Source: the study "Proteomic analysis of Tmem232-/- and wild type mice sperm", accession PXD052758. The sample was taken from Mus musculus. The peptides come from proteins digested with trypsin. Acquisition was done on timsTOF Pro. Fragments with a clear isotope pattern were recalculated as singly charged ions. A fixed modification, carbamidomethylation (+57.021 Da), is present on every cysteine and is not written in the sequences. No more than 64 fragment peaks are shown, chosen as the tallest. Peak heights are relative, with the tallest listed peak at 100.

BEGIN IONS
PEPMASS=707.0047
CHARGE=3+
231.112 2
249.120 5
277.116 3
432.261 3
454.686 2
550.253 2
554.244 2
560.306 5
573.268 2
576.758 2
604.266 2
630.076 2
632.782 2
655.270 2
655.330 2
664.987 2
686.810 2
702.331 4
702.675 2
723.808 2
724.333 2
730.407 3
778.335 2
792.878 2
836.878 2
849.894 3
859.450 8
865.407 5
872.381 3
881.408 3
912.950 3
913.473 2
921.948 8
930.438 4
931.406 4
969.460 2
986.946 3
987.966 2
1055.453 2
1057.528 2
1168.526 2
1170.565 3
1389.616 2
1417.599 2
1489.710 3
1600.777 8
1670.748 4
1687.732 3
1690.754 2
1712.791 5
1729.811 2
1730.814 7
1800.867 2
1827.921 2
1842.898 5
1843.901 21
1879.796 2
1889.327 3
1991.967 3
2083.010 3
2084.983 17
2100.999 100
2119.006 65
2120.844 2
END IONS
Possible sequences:
1) EFLENYLLTDEGLEAVNK with a sodium ion in place of a proton (+21.982 Da) (unlocalised), 0.40
Explained peaks:
249.12 a2
277.12 b2
560.31 y5
655.27 b5
730.41 y7
859.45 y8
865.41 y15²⁺
912.95 y16-H2O²⁺
921.95 y16²⁺
931.41 b7
1057.53 y10-H2O
1389.62 b11
1670.75 b14-H2O
1712.79 y15-NH3
1729.81 y15
1842.90 y16
2119.01 precursor